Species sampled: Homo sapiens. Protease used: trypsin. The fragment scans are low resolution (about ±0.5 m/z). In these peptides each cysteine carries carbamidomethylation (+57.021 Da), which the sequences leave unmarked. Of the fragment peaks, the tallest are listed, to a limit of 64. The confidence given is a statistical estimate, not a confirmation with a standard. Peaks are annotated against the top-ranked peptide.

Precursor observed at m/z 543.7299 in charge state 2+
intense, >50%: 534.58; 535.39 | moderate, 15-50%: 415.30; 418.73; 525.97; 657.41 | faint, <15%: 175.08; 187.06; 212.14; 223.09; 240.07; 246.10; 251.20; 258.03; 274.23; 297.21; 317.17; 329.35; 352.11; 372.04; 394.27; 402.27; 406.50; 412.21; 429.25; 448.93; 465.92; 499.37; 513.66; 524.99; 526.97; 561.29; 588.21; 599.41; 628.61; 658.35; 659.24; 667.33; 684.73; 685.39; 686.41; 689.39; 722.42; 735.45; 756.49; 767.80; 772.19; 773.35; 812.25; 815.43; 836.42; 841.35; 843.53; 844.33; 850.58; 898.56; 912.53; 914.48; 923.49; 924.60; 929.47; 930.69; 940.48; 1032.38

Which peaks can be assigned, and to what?
175.08  y1
246.10  y2
561.29  y5
689.39  y6
418.73  y7++
923.49  y8
525.97  b4
841.35  b7
912.53  b8
223.09  a2
534.58  precursor-H2O++
526.97  b4 isotope

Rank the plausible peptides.
YSM[Oxidation]QGEEAR, confident, 99%